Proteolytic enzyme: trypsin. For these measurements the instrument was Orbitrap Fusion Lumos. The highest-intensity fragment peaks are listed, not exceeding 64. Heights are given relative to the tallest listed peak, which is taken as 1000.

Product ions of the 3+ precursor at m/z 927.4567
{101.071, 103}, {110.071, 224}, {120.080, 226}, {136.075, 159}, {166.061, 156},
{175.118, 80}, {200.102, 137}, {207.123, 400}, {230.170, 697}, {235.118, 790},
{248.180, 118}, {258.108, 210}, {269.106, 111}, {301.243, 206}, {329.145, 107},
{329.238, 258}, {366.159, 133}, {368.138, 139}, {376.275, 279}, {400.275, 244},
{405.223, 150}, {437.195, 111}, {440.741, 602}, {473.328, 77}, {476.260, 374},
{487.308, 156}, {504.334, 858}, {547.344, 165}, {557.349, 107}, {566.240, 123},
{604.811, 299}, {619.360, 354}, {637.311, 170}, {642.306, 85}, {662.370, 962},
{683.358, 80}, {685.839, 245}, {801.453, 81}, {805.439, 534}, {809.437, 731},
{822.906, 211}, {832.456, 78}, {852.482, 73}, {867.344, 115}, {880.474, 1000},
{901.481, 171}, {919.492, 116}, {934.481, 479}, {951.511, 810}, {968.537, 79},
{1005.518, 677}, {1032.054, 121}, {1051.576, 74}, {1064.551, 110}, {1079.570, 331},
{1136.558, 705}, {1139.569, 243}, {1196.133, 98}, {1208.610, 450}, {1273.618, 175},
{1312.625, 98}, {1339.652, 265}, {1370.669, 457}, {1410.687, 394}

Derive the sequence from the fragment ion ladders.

A precursor at m/z 927.4567 with charge 3+ means a neutral mass of 2779.348 Da.

y ladder, starting at 19.018 for water plus a proton, read from the C-terminus:
y1 376.275: +357.257 = K(+229.16)
y2 504.334: +128.059 = Q
y3 619.360: +115.026 = D
y4 805.439: +186.079 = W
y5 934.481: +129.042 = E
y6 1005.518: +71.037 = A
y7 1136.558: +131.040 = M
y8 1273.618: +137.060 = H
y9 1370.669: +97.051 = P
What remains between the final y ion and the whole peptide (MH+)? 1409.69 = an unresolved gap

b series, read from the N-terminus, starting from a proton (1.007):
b1 329.238: +328.231 = V with the terminal +229.16
b2 400.275: +71.037 = A
b3 547.344: +147.069 = F
b4 662.370: +115.026 = D
b5 809.437: +147.067 = F
b6 880.474: +71.037 = A
b7 951.511: +71.037 = A
b8 1079.570: +128.059 = Q
b9 1208.610: +129.040 = E
b10 1339.652: +131.042 = M
b11 1410.687: +71.035 = A

The peptide matched here is (tmt)-VAFDFAAQEMAPHMAEWDQK(tmt); its mass is calculated as 2779.350 Da.

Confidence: 0.99
Fragment matches:
880.474 b(6)
662.370 b(4)
504.334 y(2)
951.511 b(7)
235.118 PH internal
809.437 b(5)
1136.558 y(7)
230.170 whole tag
1005.518 y(6)
805.439 y(4)
934.481 y(5)
1370.669 y(9)
1208.610 b(9)
207.123 PH-CO internal
1410.687 b(11)
619.360 y(3)
1079.570 b(8)
376.275 y(1)
1339.652 b(10)
329.238 b(1)
685.839 y(9)^2
400.275 b(2)
120.080 immonium F
110.071 immonium H
822.906 b(13)^2
258.108 QE internal
301.243 a(1)
1273.618 y(8)
637.311 y(8)^2
547.344 b(3)
487.308 y(2)-NH3
200.102 AQ internal
366.159 PHM internal
566.240 PHMAE internal
437.195 MAPH internal
269.106 HM internal
329.145 AQE internal
101.071 immonium Q
1051.576 a(8)
852.482 a(6)